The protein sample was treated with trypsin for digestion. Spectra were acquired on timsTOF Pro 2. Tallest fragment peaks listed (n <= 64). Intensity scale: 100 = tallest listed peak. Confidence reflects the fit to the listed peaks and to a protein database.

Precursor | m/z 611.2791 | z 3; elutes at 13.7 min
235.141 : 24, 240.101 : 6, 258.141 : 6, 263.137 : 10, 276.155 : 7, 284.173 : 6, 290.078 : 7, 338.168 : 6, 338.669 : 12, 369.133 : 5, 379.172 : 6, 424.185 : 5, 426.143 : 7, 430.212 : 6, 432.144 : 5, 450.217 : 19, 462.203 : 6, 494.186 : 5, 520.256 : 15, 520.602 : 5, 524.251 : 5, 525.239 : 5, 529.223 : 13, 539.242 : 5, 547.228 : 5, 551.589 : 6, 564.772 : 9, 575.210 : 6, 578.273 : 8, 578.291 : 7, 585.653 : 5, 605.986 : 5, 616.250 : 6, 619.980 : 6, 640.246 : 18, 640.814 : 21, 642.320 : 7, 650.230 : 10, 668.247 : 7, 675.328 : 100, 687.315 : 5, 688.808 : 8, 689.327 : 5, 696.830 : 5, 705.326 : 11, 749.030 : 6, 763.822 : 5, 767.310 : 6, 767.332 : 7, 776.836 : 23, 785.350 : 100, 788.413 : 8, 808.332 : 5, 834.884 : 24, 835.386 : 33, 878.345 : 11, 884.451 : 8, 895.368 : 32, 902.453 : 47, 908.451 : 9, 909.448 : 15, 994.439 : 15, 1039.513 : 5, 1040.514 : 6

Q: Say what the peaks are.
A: 276.155 = y2 | 450.217 = y4 | 578.273 = y6 | 675.328 = y7 | 338.168 = y7(2+) | 788.413 = y8 | 902.453 = y10 | 1039.513 = y11 | 520.256 = y11(2+) | 640.814 = y14(2+) | 785.350 = y16(2+) | 834.884 = y17(2+) | 263.137 = b2 | 258.141 = y2-H2O | 884.451 = y10-H2O | 776.836 = y16-NH3(2+) | 235.141 = a2 | 290.078 = internal-C[Carbamidomethyl]E | 379.172 = internal-GPSH | 529.223 = internal-PGASSE | 835.386 = y17(2+) 13C | 1040.514 = y11 13C

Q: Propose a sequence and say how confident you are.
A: YVC[Carbamidomethyl]EGPSHGGLPGASSEK
How sure: very strong, 99%

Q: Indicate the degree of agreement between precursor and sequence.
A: We calculate m/z 611.2808, so the error is -2.8 ppm.

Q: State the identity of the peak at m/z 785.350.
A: m/z 785.350 is y16(2+): the last 16 residues (CEGPSHGGLPGASSEK), charge 2+.

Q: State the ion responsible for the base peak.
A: The m/z 675.328 peak is y7, meaning the last 7 residues (PGASSEK), charge 1+.